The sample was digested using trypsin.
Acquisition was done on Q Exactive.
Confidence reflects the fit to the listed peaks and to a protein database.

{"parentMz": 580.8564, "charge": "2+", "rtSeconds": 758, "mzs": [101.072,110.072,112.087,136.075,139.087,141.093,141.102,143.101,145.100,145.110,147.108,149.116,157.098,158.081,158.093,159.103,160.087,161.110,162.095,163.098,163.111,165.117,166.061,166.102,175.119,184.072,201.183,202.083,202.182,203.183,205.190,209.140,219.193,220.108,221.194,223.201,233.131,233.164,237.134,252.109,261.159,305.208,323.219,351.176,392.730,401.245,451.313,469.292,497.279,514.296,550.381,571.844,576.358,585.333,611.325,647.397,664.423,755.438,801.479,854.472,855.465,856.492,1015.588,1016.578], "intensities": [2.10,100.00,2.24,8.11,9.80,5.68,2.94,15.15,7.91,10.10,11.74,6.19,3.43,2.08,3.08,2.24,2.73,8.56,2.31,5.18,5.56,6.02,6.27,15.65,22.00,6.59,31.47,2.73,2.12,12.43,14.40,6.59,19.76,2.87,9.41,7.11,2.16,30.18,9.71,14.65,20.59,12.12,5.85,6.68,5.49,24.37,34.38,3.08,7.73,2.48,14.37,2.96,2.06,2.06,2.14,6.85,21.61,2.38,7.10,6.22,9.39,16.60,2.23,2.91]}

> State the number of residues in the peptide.
The peptide is 7 residues long.

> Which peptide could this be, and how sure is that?
FLVHNVK[iTRAQ8plex]
ID confidence: 98%

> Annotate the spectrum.
- 451.313: y1
- 550.381: y2
- 664.423: y3
- 801.479: y4
- 401.245: y4(2+)
- 261.159: b2
- 497.279: b4
- 611.325: b5
- 647.397: y3-17
- 392.730: y4-17(2+)
- 233.164: a2
- 571.844: prec-18(2+)
- 209.140: int(VH-28)
- 237.134: int(VH)
- 252.109: int(HN)
- 351.176: int(VHN)
- 110.072: imm(H)
- 305.208: whole tag

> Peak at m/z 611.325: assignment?
That's b5 at m/z 611.325, in other words the first 5 residues (FLVHN), charge 1+.

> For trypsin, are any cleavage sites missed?
No site was missed.

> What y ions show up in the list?
y1, y2, y3 and y4.